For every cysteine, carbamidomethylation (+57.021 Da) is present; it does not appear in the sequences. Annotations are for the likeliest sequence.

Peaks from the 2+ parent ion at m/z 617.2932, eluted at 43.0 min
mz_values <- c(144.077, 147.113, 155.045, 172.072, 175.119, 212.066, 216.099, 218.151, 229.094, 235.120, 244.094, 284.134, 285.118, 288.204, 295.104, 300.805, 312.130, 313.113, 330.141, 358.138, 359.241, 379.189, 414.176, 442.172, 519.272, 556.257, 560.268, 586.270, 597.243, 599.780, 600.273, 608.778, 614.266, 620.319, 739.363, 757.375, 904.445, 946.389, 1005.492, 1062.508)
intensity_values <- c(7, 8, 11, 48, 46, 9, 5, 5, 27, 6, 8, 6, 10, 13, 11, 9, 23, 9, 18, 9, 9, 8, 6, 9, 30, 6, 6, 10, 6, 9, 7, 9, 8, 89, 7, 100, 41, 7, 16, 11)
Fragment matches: 175.12 (y1) | 288.20 (y2) | 359.24 (y3) | 519.27 (y4) | 620.32 (y5) | 757.38 (y6) | 379.19 (y6²⁺) | 904.45 (y7) | 1005.49 (y8) | 1062.51 (y9) | 560.27 (y10²⁺) | 172.07 (b2) | 229.09 (b3) | 330.14 (b4) | 614.27 (b6) | 946.39 (b9) | 739.36 (y6-H2O) | 155.05 (b2-NH3) | 212.07 (b3-NH3) | 312.13 (b4-H2O) | 313.11 (b4-NH3) | 597.24 (b6-NH3) | 144.08 (a2) | 586.27 (a6) | 608.78 (precursor-NH3²⁺) | 216.10 (internal GGT)
Peptide candidates:
#1 NGGTFHTCALR (almost certain, 99%)
PTMs: only the fixed ones; Calculated monoisotopic mass: 1232.5720 Da; Precursor error: -0.2 ppm; Bonds covered: 10 of 10; Protein: NADPH-dependent 3-keto-steroid reductase Hsd3b5 (Hsd3b5, P27364); Protein positions: 176-186; Organism: Rattus norvegicus; Measured neutral mass: 1232.572 Da

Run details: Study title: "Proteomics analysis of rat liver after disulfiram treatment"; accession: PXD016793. The specimen is from Rattus norvegicus. The sample was digested using trypsin. Fragmentation: HCD; instrument: Q Exactive.